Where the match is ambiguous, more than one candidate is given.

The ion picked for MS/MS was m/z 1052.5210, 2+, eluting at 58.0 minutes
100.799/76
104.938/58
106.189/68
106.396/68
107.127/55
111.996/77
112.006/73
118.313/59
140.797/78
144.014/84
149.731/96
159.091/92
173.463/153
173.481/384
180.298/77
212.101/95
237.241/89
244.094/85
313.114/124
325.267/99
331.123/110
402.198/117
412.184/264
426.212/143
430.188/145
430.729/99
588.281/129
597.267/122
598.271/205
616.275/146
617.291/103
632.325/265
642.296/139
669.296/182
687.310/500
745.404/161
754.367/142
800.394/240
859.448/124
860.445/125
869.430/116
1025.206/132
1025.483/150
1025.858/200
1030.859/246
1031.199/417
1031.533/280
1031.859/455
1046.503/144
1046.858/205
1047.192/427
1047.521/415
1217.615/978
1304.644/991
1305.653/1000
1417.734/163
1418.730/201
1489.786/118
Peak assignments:
y6+	632.325
y7+ +L	745.404
y8+ +N	859.448
y11+ +PNF	1217.615
y12+ +S	1304.644
y13+ +I	1417.734
b3+ +AGD	244.094
b4+ +S	331.123
b5+ +V	430.188
b6+ +W	616.275
b7+ +A	687.310
b8+ +I	800.394
b4-H2O+	313.114
b5-H2O+	412.184
b6-H2O+	598.271
b7-H2O+	669.296
b9-H2O+	869.430
a5+	402.198
a6+	588.281
int. PN	212.101
imm W	159.091
y8+ isotope	860.445
y12+ isotope	1305.653
y13+ isotope	1418.730
Hits:
- AGDSVWAISPNFNLGADELK: very high
Modifications: none | Theoretical neutral mass: 2103.0273 Da | Mass error: +0.1 ppm | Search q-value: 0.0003 | Protein: Profilin (cdc3, B6K8A4) | Measured neutral mass: 2103.027 Da

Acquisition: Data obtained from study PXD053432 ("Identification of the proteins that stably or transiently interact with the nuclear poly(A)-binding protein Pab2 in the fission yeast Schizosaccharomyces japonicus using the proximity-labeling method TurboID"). The sample was obtained from Schizosaccharomyces japonicus. Conditions of this sample: material: vegetative cells; genotype: Pab2-TurboID fusion; treatment: bait: Pab2-TurboID proximity labeling; extract: streptavidin enrichment of biotinylated proteins. Protease: trypsin. Mass spectrometer Orbitrap Fusion, fragmentation HCD.